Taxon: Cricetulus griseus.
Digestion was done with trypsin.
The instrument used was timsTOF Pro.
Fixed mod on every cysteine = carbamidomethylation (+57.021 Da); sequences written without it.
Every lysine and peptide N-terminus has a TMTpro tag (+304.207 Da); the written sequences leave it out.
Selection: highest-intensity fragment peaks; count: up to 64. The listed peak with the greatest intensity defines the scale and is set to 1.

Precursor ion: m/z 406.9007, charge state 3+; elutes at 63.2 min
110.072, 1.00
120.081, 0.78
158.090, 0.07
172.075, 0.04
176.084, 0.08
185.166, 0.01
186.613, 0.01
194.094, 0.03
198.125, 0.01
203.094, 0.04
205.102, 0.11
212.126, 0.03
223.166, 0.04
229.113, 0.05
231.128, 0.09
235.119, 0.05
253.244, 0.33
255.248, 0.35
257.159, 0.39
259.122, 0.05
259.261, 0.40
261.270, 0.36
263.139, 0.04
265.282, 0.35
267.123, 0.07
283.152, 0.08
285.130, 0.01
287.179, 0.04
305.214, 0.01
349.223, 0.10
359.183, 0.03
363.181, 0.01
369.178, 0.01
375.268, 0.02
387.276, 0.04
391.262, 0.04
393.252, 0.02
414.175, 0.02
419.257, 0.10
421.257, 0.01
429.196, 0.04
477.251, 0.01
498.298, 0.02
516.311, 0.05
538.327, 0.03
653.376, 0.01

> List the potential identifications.
1. NFHELVR - 0.90

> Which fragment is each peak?
387.276 (y3), 516.311 (y4), 653.376 (y5), 419.257 (b1), 158.090 (y1-NH3), 257.159 (y2-NH3), 498.298 (y4-H2O), 391.262 (a1), 538.327 (a2), 414.175 (int(FHE)), 110.072 (imm H), 120.081 (imm F), 305.214 (tag ion)